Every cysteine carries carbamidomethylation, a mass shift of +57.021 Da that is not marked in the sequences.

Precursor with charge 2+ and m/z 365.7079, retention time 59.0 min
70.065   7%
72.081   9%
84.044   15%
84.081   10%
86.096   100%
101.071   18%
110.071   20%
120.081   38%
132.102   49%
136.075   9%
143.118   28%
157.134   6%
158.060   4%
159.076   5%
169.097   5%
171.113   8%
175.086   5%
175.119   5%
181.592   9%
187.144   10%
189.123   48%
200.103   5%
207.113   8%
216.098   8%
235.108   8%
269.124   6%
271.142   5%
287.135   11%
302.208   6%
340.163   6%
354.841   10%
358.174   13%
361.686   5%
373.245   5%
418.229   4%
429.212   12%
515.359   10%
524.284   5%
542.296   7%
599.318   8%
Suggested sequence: ASQAALGL (0.99)
Modifications: none; Monoisotopic mass: 729.4021 Da; Mass error: -1.2 ppm; Cleavages seen: 6 of 7; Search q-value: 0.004; From protein: Albumin (ALB, P02768); Taxon: Homo sapiens; Precursor neutral mass: 729.401 Da; Cleavage: one end was not made by the enzyme; Residues whose order the peaks leave open: A1-S2
Identified fragments:
imm(Q-NH3) 84.044
imm(L/I) 86.096
imm(Q) 101.071
y1 132.102
b2 159.076
y2-H2O 171.113
y2 189.123
int QA 200.103
int SQ 216.098
b3-H2O 269.124
int QAA 271.142
b3 287.135
y3 302.208
b4-H2O 340.163
b4 358.174
y4 373.245
b5 429.212
b6-H2O 524.284
b6 542.296
b7 599.318

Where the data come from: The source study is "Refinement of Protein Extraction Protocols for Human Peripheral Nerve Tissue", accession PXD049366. Species of origin: Homo sapiens. Conditions of this sample: material: sural nerve tissue, fresh frozen; extract: RIPA buffer, Bullet Blender. Peptides were produced with trypsin as the protease. How were the spectra acquired? On Orbitrap Eclipse, using HCD.